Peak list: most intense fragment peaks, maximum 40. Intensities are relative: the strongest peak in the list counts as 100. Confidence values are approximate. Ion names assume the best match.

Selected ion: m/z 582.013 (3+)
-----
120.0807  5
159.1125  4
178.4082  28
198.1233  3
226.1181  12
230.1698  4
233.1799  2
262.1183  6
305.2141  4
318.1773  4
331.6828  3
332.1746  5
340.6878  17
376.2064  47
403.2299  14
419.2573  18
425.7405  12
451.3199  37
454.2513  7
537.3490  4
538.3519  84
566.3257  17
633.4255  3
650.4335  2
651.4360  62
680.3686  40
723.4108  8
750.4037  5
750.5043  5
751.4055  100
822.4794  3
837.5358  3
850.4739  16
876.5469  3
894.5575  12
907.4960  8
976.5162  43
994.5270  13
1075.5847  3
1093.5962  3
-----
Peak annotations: imm. F = 120.08, int FN = 262.12, intact tag = 305.21, b1 = 419.26, y1 = 451.32, y2 = 538.35, b2 = 566.33, y3-H2O = 633.43, y3 = 651.44, b3 = 680.37, a4 = 723.41, y4 = 750.50, b4 = 751.41, a5 = 822.48, y5 = 837.54, b5 = 850.47, y6-H2O = 876.55, y6 = 894.56, b6 = 907.50, b7-H2O = 976.52, b7 = 994.53, b8-H2O = 1075.58, b8 = 1093.60
Candidate: [+304.2071]-NFNAVGSVLSK[+304.2071]
Confidence: 99%
Modifications: a TMTpro tag on the N-terminus and a TMTpro tag on K11
Calculated monoisotopic mass: 1743.0176 Da
Bonds covered: 10 of 10
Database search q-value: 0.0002
Source protein: Vacuolar protein sorting-associated protein 33A (VPS33A, Q96AX1)
Position in protein: 303-313
Measured neutral mass: 1743.017 Da
Residues the ladder does not order: none

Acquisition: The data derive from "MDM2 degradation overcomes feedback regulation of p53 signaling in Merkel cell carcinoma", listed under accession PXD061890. The sample was prepared from Homo sapiens. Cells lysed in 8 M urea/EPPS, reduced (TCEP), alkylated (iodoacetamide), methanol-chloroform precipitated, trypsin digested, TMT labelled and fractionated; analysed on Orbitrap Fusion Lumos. Proteolytic enzyme: trypsin. Instrument: Orbitrap Fusion Lumos, HCD.